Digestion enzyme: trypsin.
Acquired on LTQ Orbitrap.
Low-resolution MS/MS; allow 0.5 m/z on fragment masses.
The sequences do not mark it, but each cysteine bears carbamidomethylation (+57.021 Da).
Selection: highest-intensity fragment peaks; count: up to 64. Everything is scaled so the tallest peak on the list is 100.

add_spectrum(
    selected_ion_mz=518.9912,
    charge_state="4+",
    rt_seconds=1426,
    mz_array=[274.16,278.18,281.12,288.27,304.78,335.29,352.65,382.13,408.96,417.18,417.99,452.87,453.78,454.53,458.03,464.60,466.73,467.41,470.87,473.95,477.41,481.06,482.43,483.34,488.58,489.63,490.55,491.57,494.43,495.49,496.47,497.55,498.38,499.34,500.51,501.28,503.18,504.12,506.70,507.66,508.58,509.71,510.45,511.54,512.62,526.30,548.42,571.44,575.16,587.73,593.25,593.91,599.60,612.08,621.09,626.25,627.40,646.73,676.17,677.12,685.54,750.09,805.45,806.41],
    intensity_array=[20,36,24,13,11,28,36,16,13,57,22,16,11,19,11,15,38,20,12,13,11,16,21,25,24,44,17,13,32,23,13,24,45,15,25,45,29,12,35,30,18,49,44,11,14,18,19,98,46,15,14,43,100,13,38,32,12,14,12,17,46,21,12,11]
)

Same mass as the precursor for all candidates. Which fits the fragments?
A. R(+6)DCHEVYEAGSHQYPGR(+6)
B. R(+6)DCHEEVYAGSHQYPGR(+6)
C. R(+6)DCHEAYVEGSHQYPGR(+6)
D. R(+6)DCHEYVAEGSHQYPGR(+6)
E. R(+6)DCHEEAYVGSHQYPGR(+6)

B, peptide R(+6)DCHEEVYAGSHQYPGR(+6). The b and y ion matches total 19 for A, 23 for B, 17 for C, 17 for D and 21 for E.

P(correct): 0.99
Marked peaks: y3 at 335.29, y4 at 498.38, y5 at 626.25, y8++ at 454.53, y9++ at 489.63, y10++ at 571.44, y11++ at 621.09, y12++ at 685.54, y13++ at 750.09, y15+++ at 599.60, b2 at 278.18, b4 at 575.16, b4++ at 288.27, b5++ at 352.65, b6++ at 417.18, b7++ at 466.73, b8++ at 548.42, y4 M+1 at 499.34, y5 M+1 at 627.40